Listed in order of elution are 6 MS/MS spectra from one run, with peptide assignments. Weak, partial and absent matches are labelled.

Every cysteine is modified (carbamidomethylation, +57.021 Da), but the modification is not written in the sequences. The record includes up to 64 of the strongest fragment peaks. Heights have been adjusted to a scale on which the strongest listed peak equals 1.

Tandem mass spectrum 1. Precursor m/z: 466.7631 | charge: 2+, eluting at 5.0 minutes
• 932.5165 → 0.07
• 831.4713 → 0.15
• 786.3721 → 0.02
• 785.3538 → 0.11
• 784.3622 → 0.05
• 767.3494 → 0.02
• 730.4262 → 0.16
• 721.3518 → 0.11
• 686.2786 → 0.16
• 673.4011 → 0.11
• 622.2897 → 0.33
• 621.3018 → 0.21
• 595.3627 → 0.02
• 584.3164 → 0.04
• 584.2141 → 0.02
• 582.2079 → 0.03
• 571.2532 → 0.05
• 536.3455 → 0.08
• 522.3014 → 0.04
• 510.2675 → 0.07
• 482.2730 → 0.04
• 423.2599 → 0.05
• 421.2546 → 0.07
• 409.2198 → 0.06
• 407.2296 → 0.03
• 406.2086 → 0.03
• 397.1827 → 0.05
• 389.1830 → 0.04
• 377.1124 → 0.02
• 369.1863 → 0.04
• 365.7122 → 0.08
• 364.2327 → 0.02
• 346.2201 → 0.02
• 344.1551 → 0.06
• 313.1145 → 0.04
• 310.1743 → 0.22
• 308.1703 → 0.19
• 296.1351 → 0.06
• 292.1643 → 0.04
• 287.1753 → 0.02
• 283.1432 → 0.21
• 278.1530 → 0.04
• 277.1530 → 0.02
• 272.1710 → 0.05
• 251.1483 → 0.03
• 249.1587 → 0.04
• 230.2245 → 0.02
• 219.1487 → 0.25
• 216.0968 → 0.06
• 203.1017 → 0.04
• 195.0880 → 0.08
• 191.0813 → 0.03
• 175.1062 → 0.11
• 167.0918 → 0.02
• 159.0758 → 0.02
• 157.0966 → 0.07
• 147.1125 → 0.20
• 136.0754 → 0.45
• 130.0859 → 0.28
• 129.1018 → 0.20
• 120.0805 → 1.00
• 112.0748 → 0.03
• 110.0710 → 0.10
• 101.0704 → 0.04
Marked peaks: no assignments
Best match: no reliable match

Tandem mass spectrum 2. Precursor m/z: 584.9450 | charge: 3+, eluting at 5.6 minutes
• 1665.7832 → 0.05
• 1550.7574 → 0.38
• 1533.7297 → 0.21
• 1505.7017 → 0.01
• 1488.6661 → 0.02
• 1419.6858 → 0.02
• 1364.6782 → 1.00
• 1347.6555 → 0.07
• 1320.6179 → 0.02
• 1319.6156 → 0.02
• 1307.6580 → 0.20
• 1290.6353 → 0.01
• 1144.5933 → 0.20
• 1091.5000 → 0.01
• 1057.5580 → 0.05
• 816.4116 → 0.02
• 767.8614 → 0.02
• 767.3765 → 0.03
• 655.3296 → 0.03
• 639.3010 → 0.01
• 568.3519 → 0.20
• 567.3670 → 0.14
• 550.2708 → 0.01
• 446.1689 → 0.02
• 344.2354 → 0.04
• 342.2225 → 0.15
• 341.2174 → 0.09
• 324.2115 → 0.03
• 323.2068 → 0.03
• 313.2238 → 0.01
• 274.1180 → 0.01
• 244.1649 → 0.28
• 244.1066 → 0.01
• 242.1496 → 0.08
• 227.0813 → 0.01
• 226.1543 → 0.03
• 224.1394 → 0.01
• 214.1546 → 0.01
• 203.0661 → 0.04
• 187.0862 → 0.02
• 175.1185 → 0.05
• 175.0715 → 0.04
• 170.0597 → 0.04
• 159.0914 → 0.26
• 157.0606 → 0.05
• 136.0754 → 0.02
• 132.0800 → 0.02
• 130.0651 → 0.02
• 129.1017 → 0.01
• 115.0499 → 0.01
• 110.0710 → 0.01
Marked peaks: no assignments
Best match: unassigned

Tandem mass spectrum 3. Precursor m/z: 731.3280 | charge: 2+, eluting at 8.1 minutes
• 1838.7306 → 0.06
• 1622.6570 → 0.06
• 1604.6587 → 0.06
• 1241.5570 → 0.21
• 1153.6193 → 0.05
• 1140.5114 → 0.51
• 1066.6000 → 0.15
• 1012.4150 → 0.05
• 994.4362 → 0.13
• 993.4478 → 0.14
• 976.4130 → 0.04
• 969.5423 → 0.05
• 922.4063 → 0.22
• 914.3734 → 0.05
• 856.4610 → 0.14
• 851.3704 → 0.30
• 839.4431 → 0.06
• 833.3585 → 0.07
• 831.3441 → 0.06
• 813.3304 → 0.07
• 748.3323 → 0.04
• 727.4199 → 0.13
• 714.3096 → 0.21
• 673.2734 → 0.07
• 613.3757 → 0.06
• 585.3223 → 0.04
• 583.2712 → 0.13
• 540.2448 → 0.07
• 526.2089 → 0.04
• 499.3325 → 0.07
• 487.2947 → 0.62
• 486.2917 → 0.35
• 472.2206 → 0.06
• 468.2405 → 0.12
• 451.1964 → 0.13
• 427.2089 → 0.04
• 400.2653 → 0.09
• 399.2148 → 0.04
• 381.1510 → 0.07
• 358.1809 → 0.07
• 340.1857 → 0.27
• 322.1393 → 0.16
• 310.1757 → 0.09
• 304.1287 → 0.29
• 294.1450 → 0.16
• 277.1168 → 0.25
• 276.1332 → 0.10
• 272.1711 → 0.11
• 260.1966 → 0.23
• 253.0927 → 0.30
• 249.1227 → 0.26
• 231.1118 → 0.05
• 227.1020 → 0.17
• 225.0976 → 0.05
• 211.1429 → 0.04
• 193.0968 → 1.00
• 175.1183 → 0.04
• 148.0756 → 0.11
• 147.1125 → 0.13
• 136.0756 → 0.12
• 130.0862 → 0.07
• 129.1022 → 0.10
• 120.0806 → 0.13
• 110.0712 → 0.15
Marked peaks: no assignments
Best match: unknown

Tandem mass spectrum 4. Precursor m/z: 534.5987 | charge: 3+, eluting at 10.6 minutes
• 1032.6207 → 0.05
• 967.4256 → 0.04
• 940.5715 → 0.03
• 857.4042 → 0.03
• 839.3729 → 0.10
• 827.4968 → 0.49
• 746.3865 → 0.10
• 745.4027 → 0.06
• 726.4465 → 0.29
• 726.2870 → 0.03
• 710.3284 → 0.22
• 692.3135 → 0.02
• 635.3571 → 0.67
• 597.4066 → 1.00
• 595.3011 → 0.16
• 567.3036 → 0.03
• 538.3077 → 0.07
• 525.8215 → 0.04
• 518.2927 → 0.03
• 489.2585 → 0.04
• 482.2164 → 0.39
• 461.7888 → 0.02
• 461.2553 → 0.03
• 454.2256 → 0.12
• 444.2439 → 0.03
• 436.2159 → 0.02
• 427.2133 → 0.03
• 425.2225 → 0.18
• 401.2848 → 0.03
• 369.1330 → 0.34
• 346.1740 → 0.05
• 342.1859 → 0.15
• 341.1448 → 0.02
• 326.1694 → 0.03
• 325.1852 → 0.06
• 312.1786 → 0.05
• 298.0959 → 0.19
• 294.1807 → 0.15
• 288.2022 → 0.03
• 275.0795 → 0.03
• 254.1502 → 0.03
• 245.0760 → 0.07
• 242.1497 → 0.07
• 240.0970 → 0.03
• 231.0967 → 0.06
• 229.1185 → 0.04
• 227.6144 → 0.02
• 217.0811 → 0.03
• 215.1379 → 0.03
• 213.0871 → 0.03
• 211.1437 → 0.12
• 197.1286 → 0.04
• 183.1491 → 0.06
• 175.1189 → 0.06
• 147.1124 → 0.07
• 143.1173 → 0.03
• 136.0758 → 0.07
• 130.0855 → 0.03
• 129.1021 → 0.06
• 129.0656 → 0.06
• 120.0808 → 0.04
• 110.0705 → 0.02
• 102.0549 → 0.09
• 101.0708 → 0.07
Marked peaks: no assignments
Best match: unknown
Seems to contain ions of: AGLTEPVLIR (2+, m/z 534.82): b(2) 129.07, y(1) 175.12, b(3) 242.15, y(2) 288.20, y(3) 401.28, y(5) 597.41, y(6) 726.45, y(7) 827.50

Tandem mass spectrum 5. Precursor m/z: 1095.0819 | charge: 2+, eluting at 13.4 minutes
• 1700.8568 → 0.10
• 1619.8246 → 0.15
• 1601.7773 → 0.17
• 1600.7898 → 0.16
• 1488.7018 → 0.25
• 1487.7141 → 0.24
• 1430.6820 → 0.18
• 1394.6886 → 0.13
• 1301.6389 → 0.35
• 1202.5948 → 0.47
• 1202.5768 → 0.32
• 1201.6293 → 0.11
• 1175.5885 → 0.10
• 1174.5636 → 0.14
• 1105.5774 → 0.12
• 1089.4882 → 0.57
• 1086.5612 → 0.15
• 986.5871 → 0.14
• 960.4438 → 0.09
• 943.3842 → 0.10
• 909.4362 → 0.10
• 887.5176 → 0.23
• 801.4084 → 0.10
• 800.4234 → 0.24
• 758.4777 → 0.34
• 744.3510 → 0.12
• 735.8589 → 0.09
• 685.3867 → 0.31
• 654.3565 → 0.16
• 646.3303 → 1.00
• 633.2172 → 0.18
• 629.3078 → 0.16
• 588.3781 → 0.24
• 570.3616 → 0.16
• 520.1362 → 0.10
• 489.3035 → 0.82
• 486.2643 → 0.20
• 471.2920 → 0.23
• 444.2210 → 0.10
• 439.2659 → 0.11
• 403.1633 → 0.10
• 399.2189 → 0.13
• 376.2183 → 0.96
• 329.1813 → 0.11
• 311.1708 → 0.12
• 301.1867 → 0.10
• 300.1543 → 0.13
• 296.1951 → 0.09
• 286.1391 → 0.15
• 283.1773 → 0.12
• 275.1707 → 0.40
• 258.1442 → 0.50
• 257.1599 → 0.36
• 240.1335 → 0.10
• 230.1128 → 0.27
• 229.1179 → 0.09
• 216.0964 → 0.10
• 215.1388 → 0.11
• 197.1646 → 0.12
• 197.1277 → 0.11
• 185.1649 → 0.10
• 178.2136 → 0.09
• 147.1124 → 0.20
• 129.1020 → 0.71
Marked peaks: no assignments
Best match: no reliable match

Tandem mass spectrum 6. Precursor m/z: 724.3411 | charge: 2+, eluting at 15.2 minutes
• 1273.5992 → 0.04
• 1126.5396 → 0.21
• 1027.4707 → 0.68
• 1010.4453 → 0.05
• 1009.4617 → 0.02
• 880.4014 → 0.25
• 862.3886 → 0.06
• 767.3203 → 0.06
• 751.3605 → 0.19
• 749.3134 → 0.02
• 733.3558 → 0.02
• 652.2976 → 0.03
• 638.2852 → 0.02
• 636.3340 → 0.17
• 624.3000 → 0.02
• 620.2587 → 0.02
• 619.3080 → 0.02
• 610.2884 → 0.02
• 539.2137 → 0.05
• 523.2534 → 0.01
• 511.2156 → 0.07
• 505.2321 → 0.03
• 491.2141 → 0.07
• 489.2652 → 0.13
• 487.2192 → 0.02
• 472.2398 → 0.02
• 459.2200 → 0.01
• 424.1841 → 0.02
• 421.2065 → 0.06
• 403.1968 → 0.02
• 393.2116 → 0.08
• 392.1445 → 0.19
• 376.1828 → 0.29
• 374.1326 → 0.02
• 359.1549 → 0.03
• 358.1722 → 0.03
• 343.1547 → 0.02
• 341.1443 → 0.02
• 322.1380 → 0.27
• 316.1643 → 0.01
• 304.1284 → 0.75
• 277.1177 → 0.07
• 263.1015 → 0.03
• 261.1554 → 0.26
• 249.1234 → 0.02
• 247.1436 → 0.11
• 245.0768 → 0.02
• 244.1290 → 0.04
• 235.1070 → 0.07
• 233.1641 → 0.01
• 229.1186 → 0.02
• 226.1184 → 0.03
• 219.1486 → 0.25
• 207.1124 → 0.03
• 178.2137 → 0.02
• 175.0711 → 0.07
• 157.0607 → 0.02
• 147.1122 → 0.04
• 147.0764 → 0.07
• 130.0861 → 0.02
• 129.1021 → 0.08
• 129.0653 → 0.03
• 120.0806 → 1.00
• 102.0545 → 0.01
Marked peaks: no assignments
Best match: not identified

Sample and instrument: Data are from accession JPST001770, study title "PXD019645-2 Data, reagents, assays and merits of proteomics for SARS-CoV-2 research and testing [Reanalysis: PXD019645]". Protease: trypsin. The data come from Orbitrap Fusion Lumos.